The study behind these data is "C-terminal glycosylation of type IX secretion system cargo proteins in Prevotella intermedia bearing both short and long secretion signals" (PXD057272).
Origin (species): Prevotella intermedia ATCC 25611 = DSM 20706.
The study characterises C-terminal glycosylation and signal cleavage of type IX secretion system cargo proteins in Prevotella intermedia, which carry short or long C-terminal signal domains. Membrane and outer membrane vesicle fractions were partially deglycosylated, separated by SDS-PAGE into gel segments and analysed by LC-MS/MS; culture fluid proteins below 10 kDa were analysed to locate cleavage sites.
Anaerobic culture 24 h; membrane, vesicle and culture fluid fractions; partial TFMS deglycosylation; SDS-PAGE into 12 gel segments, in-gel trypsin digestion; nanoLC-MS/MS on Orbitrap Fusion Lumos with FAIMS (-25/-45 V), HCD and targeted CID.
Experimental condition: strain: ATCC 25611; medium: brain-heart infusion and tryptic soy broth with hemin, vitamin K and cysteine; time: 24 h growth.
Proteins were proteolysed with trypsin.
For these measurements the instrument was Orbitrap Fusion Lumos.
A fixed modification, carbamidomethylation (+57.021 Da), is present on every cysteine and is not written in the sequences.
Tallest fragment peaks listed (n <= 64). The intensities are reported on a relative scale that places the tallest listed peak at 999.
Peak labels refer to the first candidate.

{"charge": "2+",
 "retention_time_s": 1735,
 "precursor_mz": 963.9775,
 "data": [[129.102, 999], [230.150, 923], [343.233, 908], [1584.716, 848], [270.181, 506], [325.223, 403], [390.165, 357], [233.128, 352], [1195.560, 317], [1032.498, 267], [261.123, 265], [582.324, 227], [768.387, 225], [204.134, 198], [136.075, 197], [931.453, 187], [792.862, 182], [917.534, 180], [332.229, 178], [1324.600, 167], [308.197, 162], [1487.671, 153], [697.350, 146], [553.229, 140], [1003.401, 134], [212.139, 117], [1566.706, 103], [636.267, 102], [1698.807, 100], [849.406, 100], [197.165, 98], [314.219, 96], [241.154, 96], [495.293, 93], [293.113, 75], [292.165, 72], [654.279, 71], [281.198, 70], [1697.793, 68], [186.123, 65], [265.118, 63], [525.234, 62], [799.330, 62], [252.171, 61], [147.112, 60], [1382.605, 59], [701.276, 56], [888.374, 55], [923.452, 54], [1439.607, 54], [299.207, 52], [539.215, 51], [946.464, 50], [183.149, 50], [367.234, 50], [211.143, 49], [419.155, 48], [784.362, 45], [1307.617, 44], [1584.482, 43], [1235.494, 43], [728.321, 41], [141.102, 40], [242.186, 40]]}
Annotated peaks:
ion	m/z
y1-H2O	129.102
b2	230.150
b3	343.233
y13	1584.716
b3-H2O	325.223
int PYE	390.165
int PY-CO	233.128
y10	1195.560
y9	1032.498
int PY	261.123
y5	582.324
y7	768.387
y2	204.134
immonium Y	136.075
y8	931.453
y13(2+)	792.862
y3	332.229
y11	1324.600
y12	1487.671
y6	697.350
int PYEY	553.229
b2-H2O	212.139
y13-H2O	1566.706
y14 M+1	1698.807
y14(2+)	849.406
y3-H2O	314.219
y4	495.293
int YE	293.113
int YK	292.165
int PYEYT	654.279
y14	1697.793
y2-H2O	186.123
int YT	265.118
y1	147.112
int LP-CO	183.149
int LP	211.143
int KL	242.186
Putative peptide: TKLPYEYTYADSYKGK 0.99
Mods: none | Elemental formula: C90H131N19O28 | Calculated mass: 1925.9411 Da | Error: -0.3 ppm | Share of listed intensity explained: 79% | Cleavages seen: 14 of 15 | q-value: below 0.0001 | Precursor neutral mass: 1925.940 Da